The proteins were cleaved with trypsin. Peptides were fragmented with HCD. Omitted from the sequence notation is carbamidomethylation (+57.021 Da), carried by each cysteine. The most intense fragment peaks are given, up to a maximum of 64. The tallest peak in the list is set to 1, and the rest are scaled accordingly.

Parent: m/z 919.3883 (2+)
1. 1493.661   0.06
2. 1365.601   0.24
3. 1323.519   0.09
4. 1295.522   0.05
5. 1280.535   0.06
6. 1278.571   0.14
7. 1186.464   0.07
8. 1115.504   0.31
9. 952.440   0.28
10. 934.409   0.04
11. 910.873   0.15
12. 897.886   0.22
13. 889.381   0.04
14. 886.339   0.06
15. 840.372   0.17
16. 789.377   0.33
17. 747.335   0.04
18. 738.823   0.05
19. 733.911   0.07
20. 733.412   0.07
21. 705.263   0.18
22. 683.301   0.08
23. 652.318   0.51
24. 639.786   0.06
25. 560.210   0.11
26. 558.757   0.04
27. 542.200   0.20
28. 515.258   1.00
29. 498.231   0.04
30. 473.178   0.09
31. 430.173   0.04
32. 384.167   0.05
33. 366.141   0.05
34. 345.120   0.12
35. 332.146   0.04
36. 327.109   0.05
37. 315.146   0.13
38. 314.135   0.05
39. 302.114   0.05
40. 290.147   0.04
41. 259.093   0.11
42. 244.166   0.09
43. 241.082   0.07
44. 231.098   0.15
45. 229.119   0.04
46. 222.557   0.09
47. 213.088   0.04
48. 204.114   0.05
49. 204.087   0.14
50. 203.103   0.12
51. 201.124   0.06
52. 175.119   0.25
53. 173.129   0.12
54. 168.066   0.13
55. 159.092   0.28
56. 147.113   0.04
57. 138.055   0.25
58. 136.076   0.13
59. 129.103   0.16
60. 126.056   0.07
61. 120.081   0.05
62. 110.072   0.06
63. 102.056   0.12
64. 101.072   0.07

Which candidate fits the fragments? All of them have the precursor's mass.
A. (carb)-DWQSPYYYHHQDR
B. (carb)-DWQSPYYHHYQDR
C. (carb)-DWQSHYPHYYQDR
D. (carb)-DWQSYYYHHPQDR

D fits best.

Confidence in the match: 0.99
Interpreted peaks: 101.07: Q immonium | 110.07: H immonium | 136.08: Y immonium | 159.09: W immonium | 175.12: y1 | 290.15: y2 | 315.15: internal WQ | 327.11: b2-H2O | 345.12: b2 | 473.18: b3 | 498.23: y4-NH3 | 515.26: y4 | 542.20: b4-H2O | 560.21: b4 | 639.79: y9++ | 652.32: y5 | 683.30: y10++ | 705.26: b5-H2O | 738.82: y11-NH3++ | 747.34: y11++ | 789.38: y6 | 840.37: y12++ | 886.34: b6 | 910.87: precursor-NH3++ | 952.44: y7 | 1115.50: y8 | 1186.46: b8 | 1278.57: y9 | 1295.52: a9 | 1323.52: b9 | 1365.60: y10 | 1493.66: y11